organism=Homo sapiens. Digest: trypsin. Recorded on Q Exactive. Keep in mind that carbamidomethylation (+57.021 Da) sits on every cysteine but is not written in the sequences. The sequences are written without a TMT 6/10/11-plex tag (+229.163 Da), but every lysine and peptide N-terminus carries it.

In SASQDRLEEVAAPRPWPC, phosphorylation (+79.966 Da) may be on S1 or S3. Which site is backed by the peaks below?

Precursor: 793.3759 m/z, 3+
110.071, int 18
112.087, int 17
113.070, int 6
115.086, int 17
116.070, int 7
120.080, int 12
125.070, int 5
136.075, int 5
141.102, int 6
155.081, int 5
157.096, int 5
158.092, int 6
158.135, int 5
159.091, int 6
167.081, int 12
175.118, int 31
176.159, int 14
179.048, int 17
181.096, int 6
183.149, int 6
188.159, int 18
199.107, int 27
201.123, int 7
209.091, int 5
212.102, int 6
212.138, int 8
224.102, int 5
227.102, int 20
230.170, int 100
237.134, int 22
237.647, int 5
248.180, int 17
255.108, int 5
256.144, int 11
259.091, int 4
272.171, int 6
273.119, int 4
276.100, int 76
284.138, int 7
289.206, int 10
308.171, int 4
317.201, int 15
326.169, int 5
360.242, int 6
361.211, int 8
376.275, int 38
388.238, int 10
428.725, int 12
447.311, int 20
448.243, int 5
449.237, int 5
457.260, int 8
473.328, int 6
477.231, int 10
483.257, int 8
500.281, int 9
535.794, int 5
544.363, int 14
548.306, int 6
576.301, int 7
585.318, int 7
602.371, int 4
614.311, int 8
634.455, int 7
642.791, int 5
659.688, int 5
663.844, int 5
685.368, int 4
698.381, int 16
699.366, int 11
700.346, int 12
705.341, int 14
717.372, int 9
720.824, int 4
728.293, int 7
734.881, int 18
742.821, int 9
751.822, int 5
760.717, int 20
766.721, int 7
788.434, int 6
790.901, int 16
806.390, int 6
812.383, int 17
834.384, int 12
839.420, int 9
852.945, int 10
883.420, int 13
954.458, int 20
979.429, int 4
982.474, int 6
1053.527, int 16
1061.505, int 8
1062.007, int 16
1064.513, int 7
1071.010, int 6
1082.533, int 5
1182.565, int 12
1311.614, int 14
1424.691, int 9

The modification is assigned to S3: SAS(ph)QDRLEEVAAPRPWPC. S3 accounts for b1 at 317.201 and b2 at 388.238, which S1 cannot do.

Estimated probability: 99%
Marked peaks: 179.048 (y1) | 276.100 (y2) | 812.383 (y6) | 883.420 (y7) | 954.458 (y8) | 1053.527 (y9) | 1182.565 (y10) | 1311.614 (y11) | 1424.691 (y12) | 790.901 (y13^2+) | 317.201 (b1) | 388.238 (b2) | 982.474 (y17-H3PO4^2+) | 457.260 (b3-H3PO4) | 585.318 (b4-H3PO4) | 700.346 (b5-H3PO4) | 428.725 (b6-H3PO4^2+) | 614.311 (b9-H3PO4^2+) | 663.844 (b10-H3PO4^2+) | 699.366 (b11-H3PO4^2+) | 734.881 (b12-H3PO4^2+) | 289.206 (a1) | 360.242 (a2) | 760.717 (parent-H3PO4^3+) | 112.087 (immonium R-NH3) | 159.091 (immonium W) | 230.170 (whole tag)